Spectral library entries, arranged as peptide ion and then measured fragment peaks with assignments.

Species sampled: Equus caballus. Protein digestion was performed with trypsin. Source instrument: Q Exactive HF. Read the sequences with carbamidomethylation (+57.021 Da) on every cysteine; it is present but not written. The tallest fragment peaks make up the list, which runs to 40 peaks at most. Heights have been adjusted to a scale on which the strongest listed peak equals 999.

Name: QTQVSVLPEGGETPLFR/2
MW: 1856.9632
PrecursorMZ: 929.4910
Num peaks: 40
136.076 28
175.120 75 y1
212.104 116 b2-H2O
213.087 52 b2-NH3
227.103 29 int PE
228.135 26 int QV
230.114 153 b2
268.167 25
297.120 72
297.157 81
303.765 81
323.136 180
340.162 170 b3-H2O
341.146 213 b3-NH3
358.173 153 b3
398.204 32
411.236 27
412.221 79
439.231 68 b4-H2O
440.215 86 b4-NH3
457.241 60 b4
508.253 62
509.237 161
515.297 25 y4-NH3
526.264 69 b5-H2O
532.324 72 y4
553.227 31
607.322 31
608.305 32
625.331 61 b6-H2O
633.373 128 y5
876.459 190 y8
1005.501 28 y9
1058.525 29
1085.542 46
1102.556 999 y10
1215.641 371 y11
1314.706 112 y12
1401.740 280 y13
1500.810 104 y14
Confidence in the match: firm